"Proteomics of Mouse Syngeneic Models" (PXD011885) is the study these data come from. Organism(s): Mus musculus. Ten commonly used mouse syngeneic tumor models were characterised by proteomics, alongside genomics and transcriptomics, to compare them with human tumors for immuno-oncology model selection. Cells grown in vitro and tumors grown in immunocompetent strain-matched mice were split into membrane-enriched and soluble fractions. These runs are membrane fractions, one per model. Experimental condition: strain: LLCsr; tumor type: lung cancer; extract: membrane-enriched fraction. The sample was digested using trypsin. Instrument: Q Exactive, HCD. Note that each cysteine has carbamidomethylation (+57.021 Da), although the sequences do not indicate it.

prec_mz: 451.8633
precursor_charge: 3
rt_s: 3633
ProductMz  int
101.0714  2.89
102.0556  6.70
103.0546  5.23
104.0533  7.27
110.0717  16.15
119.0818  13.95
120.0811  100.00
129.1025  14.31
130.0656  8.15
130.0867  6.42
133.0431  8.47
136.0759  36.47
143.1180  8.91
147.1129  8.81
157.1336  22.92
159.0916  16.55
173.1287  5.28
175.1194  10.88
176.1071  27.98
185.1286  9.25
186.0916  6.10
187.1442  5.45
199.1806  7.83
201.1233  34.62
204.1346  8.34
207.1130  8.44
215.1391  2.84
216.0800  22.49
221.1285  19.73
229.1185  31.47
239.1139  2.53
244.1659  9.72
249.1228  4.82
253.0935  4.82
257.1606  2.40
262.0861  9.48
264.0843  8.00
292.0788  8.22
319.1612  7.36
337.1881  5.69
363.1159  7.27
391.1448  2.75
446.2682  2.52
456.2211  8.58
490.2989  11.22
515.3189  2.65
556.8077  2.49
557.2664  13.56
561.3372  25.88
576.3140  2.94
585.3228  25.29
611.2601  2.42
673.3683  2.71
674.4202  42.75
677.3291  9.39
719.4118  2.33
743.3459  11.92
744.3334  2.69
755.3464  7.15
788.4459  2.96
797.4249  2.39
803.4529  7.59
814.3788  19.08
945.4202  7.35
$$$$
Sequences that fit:
* FTCMAWTHDGK, 0.99
Chemical formula: C59H84N16O17S2
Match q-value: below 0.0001
Organism: Mus musculus
Assigned peaks:
104.0533  immonium M
110.0717  immonium H
120.0811  immonium F
129.1025  y1-H2O
130.0867  y1-NH3
133.0431  immonium C(cam)
147.1129  y1
159.0916  immonium W
204.1346  y2
221.1285  a2
249.1228  b2
319.1612  y3
363.1159  int(CMA)
391.1448  b3-H2O
456.2211  y4
557.2664  y5
743.3459  y6
814.3788  y7
945.4202  y8